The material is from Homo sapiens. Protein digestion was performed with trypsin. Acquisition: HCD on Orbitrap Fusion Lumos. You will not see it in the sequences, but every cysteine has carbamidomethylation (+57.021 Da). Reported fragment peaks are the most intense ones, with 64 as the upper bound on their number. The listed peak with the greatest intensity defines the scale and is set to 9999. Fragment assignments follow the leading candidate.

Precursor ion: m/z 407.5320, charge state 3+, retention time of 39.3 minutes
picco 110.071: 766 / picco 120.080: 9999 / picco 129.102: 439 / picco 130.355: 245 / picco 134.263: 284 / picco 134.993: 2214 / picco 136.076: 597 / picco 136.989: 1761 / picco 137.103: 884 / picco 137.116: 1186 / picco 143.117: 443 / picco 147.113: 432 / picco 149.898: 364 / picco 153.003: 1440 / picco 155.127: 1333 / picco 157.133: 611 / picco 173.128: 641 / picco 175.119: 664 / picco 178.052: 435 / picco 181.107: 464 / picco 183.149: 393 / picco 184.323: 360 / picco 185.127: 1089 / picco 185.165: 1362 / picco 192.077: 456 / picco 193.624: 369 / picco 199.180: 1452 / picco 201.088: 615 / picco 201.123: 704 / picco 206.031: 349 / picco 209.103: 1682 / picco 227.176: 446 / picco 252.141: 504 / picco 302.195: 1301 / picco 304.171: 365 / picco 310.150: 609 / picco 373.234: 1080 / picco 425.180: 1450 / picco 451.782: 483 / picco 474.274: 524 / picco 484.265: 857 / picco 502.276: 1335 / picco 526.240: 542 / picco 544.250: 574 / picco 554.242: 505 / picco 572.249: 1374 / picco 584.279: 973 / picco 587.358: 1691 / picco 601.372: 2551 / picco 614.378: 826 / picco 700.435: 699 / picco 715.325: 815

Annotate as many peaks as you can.
ion	m/z
y1	155.127
y2	302.195
y3	373.234
y4	502.276
b2	209.103
b3	310.150
b4	425.180
b5	572.249
y1-18	137.116
y4-18	484.265
b5-18	554.242
a2	181.107
a5	544.250
int. EA	201.088
imm(H)	110.071
imm(F)	120.080

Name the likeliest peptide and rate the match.
AHTDFFEAFK(+8.01) - 0.99

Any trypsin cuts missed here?
None.

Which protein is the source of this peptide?
COP9 signalosome complex subunit 2 (COPS2, P61201), residues 254 to 263.

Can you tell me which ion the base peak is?
m/z 120.080 corresponds to imm(F), i.e. the immonium ion of phenylalanine.

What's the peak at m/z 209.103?
The annotation at m/z 209.103 is b2, which stands for the first 2 residues (AH), charge 1+.